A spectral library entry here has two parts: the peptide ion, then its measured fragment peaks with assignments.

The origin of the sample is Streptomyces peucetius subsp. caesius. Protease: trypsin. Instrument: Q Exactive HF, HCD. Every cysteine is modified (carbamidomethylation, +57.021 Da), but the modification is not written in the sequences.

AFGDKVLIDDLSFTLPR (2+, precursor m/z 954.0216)
136.076 : 9
141.103 : 5
143.297 : 4
147.113 : 7
158.092 : 7 [y1-NH3]
159.092 : 7
169.097 : 10
169.134 : 6
175.119 : 12 [y1]
183.150 : 6 [int(LP-CO)]
185.165 : 6 [int(VL-CO)]
186.088 : 7
191.118 : 20 [a2]
197.129 : 6
201.123 : 4 [int(LS)]
211.144 : 6 [int(LP)]
213.159 : 5 [int(VL)]
218.150 : 4
219.114 : 18 [b2]
226.120 : 11
227.103 : 5
234.146 : 5
244.129 : 12 [int(DK)]
255.145 : 8 [y2-NH3]
272.173 : 17 [y2]
276.134 : 8 [b3]
283.141 : 18
285.158 : 5
300.194 : 5
301.151 : 8 [int(GDK)]
301.500 : 8
320.125 : 8 [int(FGD)]
325.188 : 5
326.170 : 4
331.198 : 12
385.251 : 10 [y3]
391.161 : 18 [b4]
400.221 : 10 [int(GDKV)]
448.219 : 5 [int(FGDK)]
457.270 : 4
486.301 : 6 [y4]
501.247 : 5 [b5-H2O]
519.256 : 12 [b5]
529.273 : 5 [b10-NH3²⁺]
590.330 : 9 [a6]
600.315 : 27 [b6-H2O]
618.325 : 36 [b6]
633.370 : 5 [y5]
686.399 : 6
693.305 : 6
701.334 : 5
713.404 : 4 [b7-H2O]
720.408 : 11 [y6]
731.412 : 18 [b7]
758.943 : 5 [y13²⁺]
833.486 : 29 [y7]
844.485 : 5 [b8]
948.510 : 19 [y8]
1063.543 : 46 [y9]
1176.629 : 51 [y10]
1204.116 : 4
1289.183 : 4
1289.711 : 100 [y11]
1388.785 : 37 [y12]
Match probability: 0.99

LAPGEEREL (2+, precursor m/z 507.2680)
72.082 : 16
74.061 : 5
81.370 : 3
84.045 : 7 [immonium E-H2O]
84.081 : 14
86.097 : 57 [immonium L/I]
102.055 : 12 [immonium E]
110.072 : 16
120.081 : 7
127.087 : 7
129.103 : 26
130.087 : 7
136.076 : 26
141.103 : 4
147.113 : 6
155.082 : 13
157.134 : 20 [a2]
158.093 : 4
159.076 : 14
169.098 : 3
171.114 : 3
175.119 : 17
185.129 : 10 [b2]
187.071 : 7
187.145 : 3
197.129 : 8
204.133 : 5
215.140 : 10
219.113 : 32
224.632 : 5
224.658 : 5
267.116 : 25
295.111 : 6
301.512 : 5
321.682 : 7
333.178 : 3
337.162 : 12
343.212 : 4
344.209 : 3
349.662 : 5
358.665 : 13
365.193 : 5
390.210 : 14
408.239 : 5
415.207 : 100 [y7²⁺]
416.265 : 4
417.248 : 5 [y3]
436.233 : 15
442.280 : 3
443.279 : 5
488.237 : 5
505.240 : 5
546.285 : 13 [y4]
552.240 : 4
557.305 : 5
558.309 : 5
606.284 : 13
619.274 : 3
642.355 : 12
675.331 : 13 [y5]
697.361 : 5
719.367 : 20
732.351 : 50 [y6]
829.404 : 19 [y7]
Match probability: 0.99

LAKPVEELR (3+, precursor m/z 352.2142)
82.493 : 5
84.045 : 4 [immonium E-H2O]
84.082 : 19 [immonium K-NH3]
85.655 : 3
86.097 : 100 [immonium L/I]
91.915 : 3
110.071 : 4
116.071 : 4
120.081 : 4
129.102 : 76
129.206 : 3
155.210 : 3
157.133 : 5 [a2]
158.092 : 6 [y1-NH3]
169.133 : 13
175.120 : 22 [y1]
187.107 : 9
197.128 : 9 [b4-NH3²⁺]
200.140 : 6 [int(AK)]
215.114 : 6
225.134 : 9
232.140 : 12
288.203 : 20 [y2]
301.489 : 5
301.522 : 6
345.224 : 21
368.268 : 6
371.709 : 6 [y6²⁺]
372.210 : 7
417.246 : 8 [y3]
460.232 : 5
464.190 : 4
500.282 : 5
546.293 : 16 [y4]
595.293 : 4
613.370 : 3
645.346 : 4
742.410 : 42 [y6]
816.199 : 4
Match probability: 0.99